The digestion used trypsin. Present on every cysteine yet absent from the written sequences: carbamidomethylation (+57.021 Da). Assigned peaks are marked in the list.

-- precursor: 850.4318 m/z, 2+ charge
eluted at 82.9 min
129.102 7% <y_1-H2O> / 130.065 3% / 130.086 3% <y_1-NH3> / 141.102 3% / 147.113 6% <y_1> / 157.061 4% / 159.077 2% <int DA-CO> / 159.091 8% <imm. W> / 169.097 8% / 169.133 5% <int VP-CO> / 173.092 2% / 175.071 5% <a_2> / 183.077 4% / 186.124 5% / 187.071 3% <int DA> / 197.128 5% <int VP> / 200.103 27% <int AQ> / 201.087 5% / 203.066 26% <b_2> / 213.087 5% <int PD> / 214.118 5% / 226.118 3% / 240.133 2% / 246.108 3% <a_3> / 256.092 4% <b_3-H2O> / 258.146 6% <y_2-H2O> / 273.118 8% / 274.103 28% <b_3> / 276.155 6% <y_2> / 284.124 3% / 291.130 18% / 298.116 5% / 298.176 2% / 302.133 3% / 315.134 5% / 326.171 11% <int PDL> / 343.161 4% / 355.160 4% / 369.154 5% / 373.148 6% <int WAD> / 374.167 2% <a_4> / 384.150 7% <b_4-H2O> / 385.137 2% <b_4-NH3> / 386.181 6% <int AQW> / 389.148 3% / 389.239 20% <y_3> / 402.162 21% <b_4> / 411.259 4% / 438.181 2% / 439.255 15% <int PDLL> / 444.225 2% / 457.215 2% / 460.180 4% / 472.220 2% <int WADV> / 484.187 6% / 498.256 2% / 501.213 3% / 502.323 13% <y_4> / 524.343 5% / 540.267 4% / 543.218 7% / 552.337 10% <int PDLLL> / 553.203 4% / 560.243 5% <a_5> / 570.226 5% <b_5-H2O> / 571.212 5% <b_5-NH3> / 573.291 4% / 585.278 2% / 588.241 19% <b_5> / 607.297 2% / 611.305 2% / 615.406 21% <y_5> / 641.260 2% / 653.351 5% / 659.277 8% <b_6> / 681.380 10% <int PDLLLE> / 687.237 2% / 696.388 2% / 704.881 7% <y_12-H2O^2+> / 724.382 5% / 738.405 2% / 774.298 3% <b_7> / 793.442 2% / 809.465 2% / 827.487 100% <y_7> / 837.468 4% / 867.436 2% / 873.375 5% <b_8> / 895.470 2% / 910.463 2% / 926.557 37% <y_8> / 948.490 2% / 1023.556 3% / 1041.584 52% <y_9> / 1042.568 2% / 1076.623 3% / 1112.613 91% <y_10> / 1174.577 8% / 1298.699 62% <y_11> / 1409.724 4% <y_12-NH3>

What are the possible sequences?
1. SDAQWADVPDLLLEK, 0.99

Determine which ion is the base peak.
Assignment for m/z 827.487: y_7, i.e. the last 7 residues (PDLLLEK), charge 1+.

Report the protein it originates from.
Uncharacterized protein (SMACR_04869, A0A8S9A0G9), residues 522 to 536.

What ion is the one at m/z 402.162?
The ion observed at m/z 402.162 is b_4. It represents the first 4 residues (SDAQ), charge 1+.